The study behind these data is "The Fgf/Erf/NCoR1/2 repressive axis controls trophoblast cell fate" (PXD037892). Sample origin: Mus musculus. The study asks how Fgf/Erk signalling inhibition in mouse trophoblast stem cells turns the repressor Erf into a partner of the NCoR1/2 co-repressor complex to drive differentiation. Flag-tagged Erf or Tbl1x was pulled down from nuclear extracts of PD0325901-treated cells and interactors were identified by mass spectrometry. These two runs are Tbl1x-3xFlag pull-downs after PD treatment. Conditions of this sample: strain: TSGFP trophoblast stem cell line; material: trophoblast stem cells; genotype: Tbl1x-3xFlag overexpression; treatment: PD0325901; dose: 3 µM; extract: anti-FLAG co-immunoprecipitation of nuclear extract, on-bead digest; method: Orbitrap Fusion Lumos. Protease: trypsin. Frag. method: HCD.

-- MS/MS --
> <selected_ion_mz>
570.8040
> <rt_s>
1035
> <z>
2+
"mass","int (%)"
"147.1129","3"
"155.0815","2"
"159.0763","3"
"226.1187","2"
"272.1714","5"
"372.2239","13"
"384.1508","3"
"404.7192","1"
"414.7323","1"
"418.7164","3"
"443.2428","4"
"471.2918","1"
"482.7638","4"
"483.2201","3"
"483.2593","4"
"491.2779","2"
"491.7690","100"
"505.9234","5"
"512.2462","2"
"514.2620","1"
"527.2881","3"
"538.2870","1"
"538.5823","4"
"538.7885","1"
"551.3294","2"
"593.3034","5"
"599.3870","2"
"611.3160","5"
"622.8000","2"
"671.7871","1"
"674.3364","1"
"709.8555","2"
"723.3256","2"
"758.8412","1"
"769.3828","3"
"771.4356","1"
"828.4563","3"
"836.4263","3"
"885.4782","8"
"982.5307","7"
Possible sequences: {"SAPGGGN(+0.98)KVPQK": 0.95}
Calculated mass: 1139.5935 Da
Matched intensity: 75%
Bonds covered: 9 of 11
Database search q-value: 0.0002
From protein: Nucleophosmin (Npm1, Q61937)
Taxon: Mus musculus
Precursor neutral mass: 1139.593 Da
Marked peaks: 147.11 (y_1+); 372.22 (y_3+); 471.29 (y_4+); 599.39 (y_5+); 771.44 (y_7+); 828.46 (y_8+); 414.73 (y_8++); 885.48 (y_9+); 443.24 (y_9++); 982.53 (y_10+); 491.77 (y_10++); 527.29 (y_11++); 159.08 (b_2+); 769.38 (b_9+); 483.26 (y_10-NH3++); 155.08 (internal PG); 226.12 (internal PQ); 384.15 (internal PGGGN(+0.98)); 512.25 (internal PGGGN(+0.98)K)